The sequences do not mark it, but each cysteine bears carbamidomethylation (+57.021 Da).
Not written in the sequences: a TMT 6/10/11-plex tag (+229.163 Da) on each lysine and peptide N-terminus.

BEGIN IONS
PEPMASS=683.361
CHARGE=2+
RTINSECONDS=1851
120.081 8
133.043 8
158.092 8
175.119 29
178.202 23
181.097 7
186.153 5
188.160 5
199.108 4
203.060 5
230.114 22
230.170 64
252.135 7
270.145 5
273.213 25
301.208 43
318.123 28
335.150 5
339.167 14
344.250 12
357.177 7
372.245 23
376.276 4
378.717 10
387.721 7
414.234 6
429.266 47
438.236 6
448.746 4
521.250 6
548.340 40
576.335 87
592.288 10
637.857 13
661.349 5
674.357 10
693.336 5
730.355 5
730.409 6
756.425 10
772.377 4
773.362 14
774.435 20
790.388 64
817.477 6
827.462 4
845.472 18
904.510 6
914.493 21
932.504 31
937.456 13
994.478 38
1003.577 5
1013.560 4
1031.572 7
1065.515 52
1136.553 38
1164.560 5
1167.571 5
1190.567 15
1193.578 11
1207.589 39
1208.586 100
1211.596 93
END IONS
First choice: AAGFPTASVCR, very strong
Modified residues: only the fixed ones
Bond coverage: 10 of 10
Species: Mus musculus
Observed mass: 1364.707 Da
Ions assigned:
175.119  y1
335.150  y2
521.250  y4
592.288  y5
693.336  y6
790.388  y7
937.456  y8
994.478  y9
1065.515  y10
301.208  b1
372.245  b2
429.266  b3
576.335  b4
774.435  b6
845.472  b7
932.504  b8
1031.572  b9
158.092  y1-NH3
318.123  y2-NH3
772.377  y7-H2O
773.362  y7-NH3
756.425  b6-H2O
827.462  b7-H2O
914.493  b8-H2O
1013.560  b9-H2O
273.213  a1
344.250  a2
548.340  a4
817.477  a7
904.510  a8
1003.577  a9
674.357  precursor-H2O^2+
181.097  int. PT-H2O
199.108  int. PT
252.135  int. PTA-H2O
270.145  int. PTA
357.177  int. PTAS
120.081  F immonium
133.043  C(cam) immonium
230.170  intact tag

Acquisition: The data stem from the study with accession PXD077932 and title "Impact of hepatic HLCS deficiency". The specimen is from Mus musculus. Experimental condition: run type: fraction series; material: liver; genotype: Hlcs floxed; time: 24 h fasted; tmt mix: eGFP-injected control and iCre-injected Hlcs liver knockout; fraction: 2. Proteins were proteolysed with trypsin. The instrument was Orbitrap Fusion Lumos, and the fragmentation method was HCD.